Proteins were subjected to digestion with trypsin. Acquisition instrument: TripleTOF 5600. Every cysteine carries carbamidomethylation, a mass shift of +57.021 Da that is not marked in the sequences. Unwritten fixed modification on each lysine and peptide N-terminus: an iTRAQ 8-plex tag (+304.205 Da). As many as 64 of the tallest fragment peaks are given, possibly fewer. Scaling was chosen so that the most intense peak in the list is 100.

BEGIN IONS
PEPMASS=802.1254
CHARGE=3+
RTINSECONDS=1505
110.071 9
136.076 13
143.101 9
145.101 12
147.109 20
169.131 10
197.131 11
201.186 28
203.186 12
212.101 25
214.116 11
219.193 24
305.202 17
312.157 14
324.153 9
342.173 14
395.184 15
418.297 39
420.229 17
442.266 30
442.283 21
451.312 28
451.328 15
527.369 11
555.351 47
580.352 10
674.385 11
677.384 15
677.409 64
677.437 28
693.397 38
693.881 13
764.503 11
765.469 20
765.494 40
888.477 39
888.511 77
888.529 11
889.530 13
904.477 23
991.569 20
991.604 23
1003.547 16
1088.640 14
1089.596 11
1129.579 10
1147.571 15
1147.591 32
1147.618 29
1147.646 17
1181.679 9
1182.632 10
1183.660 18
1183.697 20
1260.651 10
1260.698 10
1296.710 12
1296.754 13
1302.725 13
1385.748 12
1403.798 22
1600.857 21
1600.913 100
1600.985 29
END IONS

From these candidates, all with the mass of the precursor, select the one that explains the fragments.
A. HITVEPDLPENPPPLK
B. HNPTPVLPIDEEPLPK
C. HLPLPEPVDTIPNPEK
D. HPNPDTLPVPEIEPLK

C (HLPLPEPVDTIPNPEK).

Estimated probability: 0.99
Annotated peaks:
110.071,immonium H
324.153,int PEP
442.266,b1+
451.312,y1+
527.369,a2+
555.351,b2+
580.352,y2+
677.409,y3+
693.397,b10-H2O++
765.494,b4+
888.511,y5+
904.477,b14-NH3++
991.604,b6+
1088.640,b7+
1302.725,b9+
1385.748,b10-H2O+
1403.798,b10+